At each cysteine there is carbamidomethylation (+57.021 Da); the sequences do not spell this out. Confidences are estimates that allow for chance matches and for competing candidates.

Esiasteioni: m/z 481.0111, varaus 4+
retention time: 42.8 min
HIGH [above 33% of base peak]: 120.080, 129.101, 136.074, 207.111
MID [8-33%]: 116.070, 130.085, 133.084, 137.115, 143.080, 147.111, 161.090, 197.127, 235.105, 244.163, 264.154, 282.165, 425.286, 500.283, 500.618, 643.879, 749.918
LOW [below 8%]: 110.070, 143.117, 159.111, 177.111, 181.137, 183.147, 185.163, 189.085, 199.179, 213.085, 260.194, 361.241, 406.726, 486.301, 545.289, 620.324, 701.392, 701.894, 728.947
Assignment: AYSTPDKIFRYFATLK, 90%
Theoretical neutral mass: 1920.0145 Da
Source protein: Calcium uptake protein 1, mitochondrial (MICU1, Q9BPX6)
Protein positions: 120-135
Residues whose order the peaks leave open: A1-Y2, S3-T4, K7-A13
Peaks accounted for:
ion	m/z
imm. Y	136.074
a2	207.111
y1-H2O	129.101
imm. F	120.080
y1	147.111
y12 2+	749.918
y1-NH3	130.085
int. ST-CO	161.090
y10 2+	643.879
y12 3+ iso1	500.618
y12 3+	500.283
b2	235.105
int. ST	189.085
y2	260.194
y11 2+ iso1	701.894
int. PD	213.085
y11 2+	701.392
y3	361.241

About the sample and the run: The sample was prepared from Homo sapiens. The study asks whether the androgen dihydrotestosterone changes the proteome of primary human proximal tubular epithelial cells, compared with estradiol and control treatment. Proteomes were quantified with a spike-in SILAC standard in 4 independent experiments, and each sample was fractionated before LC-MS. The sample: material: primary proximal tubular epithelial cells; method: SILAC spike-in (heavy reference), Q Exactive. Peptides were fragmented with HCD.